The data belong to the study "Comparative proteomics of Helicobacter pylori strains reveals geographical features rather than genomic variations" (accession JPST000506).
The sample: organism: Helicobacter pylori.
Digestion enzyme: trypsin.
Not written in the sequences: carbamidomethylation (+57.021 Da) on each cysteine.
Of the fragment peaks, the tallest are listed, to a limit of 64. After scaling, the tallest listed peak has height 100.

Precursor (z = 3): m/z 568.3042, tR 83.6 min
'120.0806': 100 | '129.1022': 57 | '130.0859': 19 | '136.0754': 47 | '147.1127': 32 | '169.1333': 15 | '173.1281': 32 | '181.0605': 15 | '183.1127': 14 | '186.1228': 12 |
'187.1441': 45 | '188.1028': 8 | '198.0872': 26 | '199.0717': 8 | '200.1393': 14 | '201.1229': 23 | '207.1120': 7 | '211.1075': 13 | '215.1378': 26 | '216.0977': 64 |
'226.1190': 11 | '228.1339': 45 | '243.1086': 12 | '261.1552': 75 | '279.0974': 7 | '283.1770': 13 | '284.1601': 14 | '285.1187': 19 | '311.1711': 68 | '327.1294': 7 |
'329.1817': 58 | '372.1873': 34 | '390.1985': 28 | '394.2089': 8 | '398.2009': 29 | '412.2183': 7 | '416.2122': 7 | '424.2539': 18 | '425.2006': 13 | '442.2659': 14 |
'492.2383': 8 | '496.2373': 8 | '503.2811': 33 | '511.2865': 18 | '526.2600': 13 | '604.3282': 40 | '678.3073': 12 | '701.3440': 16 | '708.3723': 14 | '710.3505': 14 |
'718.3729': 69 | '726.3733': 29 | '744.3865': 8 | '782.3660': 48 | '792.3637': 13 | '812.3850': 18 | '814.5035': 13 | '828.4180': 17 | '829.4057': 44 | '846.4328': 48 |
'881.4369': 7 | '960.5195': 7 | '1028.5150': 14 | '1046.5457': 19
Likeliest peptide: INTISQSLQNTLENK
Confidence: very high
Modified residues: none
Chemical formula: C71H123N21O27
Precursor error: +0.6 ppm
Matched intensity: 67%
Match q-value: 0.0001
Organism: Helicobacter pylori
Observed mass: 1701.891 Da
Explained peaks: 129.1022 is y1-H2O, 130.0859 is y1-NH3, 147.1127 is y1, 173.1281 is internal-IS-CO, 183.1127 is internal-IS-H2O, 187.1441 is internal-TI-CO, 188.1028 is internal-NT-CO, 198.0872 is internal-NT-H2O, 200.1393 is a2, 201.1229 is internal-IS, 211.1075 is b2-NH3, 215.1378 is internal-TI, 216.0977 is internal-NT, 228.1339 is b2, 243.1086 is internal-QN, 261.1552 is y2, 311.1711 is b3-H2O, 329.1817 is b3, 372.1873 is y3-H2O, 390.1985 is y3, 416.2122 is internal-NTIS, 424.2539 is b4-H2O, 442.2659 is b4, 503.2811 is y4, 511.2865 is b5-H2O, 604.3282 is y5, 701.3440 is y6-NH3, 718.3729 is y6, 726.3733 is b7-H2O, 744.3865 is b7, 828.4180 is y7-H2O, 829.4057 is y7-NH3, 846.4328 is y7, 1046.5457 is y9
Likely interfering peptide: YDANITFVSQAAYDK, charge 3, m/z 569.27; its peaks: 279.0974 is b2, 425.2006 is y3, 496.2373 is y4, 678.3073 is b6, 782.3660 is y7, 881.4369 is y8